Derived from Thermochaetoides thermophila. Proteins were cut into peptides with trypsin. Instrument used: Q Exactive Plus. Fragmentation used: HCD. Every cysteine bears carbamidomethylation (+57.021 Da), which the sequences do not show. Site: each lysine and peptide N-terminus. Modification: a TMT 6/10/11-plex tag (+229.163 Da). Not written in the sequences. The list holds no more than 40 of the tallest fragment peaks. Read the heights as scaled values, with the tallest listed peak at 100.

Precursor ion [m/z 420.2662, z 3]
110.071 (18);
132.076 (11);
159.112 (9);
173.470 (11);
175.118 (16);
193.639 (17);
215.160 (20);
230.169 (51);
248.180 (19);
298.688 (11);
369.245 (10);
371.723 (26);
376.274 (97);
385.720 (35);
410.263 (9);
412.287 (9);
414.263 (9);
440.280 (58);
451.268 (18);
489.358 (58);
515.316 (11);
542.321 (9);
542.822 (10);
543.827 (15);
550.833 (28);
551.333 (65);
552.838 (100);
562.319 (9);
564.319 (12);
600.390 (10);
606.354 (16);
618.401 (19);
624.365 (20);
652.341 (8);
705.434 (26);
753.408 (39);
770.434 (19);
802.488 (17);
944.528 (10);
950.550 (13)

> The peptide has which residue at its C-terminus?
Lysine, K.

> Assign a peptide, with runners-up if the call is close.
RAPSEIK (confident)

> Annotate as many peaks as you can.
193.639 = b1^2, 230.169 = intact tag, 376.274 = y1, 385.720 = b5^2, 414.263 = precursor-H2O^3, 440.280 = b2-NH3, 489.358 = y2, 600.390 = y3-H2O, 618.401 = y3, 624.365 = b4-NH3, 705.434 = y4, 753.408 = b5-NH3, 770.434 = b5, 802.488 = y5

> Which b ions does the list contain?
b1 and b5.